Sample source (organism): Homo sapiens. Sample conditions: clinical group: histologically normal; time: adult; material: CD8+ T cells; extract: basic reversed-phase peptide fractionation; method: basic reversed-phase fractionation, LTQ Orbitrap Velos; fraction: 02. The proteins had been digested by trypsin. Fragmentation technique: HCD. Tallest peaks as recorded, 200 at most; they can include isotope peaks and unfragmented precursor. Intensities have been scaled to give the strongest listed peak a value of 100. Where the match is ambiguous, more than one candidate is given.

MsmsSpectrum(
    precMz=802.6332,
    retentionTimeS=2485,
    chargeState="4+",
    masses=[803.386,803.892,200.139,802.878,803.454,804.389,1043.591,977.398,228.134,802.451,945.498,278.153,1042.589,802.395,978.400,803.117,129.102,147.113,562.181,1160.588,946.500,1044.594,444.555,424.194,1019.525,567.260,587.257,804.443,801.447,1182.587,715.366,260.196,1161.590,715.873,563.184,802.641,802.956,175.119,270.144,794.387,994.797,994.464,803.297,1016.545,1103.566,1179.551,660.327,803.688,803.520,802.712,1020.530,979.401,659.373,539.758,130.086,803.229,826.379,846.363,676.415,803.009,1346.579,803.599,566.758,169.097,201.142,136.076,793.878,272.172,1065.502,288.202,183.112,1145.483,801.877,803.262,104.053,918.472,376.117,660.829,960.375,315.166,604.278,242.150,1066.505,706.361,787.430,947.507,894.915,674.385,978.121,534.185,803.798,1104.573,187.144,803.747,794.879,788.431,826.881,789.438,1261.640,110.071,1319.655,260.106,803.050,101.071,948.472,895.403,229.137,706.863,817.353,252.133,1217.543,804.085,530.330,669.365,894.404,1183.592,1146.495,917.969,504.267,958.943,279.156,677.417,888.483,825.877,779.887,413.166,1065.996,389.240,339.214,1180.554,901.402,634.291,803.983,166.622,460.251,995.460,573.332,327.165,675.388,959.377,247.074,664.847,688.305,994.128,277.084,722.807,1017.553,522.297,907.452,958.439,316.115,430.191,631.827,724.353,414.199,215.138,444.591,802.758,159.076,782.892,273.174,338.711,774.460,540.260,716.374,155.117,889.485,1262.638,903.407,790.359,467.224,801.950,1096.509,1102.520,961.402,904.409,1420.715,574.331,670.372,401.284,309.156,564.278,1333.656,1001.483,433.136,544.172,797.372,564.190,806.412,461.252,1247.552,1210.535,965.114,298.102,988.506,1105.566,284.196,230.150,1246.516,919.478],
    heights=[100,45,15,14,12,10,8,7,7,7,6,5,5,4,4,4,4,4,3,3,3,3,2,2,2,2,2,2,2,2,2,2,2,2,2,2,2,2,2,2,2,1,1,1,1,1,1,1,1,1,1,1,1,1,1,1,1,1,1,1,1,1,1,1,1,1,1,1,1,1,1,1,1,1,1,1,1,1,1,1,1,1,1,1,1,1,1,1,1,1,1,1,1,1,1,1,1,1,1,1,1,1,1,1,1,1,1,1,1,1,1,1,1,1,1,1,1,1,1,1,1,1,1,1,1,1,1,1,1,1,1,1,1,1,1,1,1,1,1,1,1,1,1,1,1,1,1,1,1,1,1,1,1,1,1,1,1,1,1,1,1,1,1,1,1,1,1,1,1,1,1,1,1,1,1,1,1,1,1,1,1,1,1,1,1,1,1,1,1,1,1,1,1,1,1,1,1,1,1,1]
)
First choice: NLSDSEKELYIQHAKEDETRYHNEMK, probability 90%
PTMs: none; Calculated mass: 3206.4939 Da; Share of listed intensity explained: 14%; From protein: Transcription factor A, mitochondrial (TFAM, Q00059); Position in protein: 191-216; Observed mass: 3206.504 Da
Peaks accounted for:
ion	m/z
a2	200.139
b2	228.134
y2	278.153
y1-H2O	129.102
y1	147.113
y24+++ 2nd isotope	994.797
y24+++ isotope	994.464
b10	1179.551
y8++	539.758
y1-NH3	130.086
y13++ isotope	826.379
a2 isotope	201.142
immonium Y	136.076
b18++	1065.502
immonium M	104.053
b3	315.166
y9++	604.278
b18++ 2nd isotope	1066.505
y13++ 2nd isotope	826.881
immonium H	110.071
immonium Q	101.071
b2 isotope	229.137
y14++	894.404
y15++ isotope	958.943
y2 isotope	279.156
y13++	825.877
b4-NH3	413.166
b18++ isotope	1065.996
b10 isotope	1180.554
y24+++	994.128
y15++	958.439
b4	430.191
y8++ isotope	540.260
b8	903.407
y12++	790.359
y17++	1096.509
b8 isotope	904.409
y23+++	965.114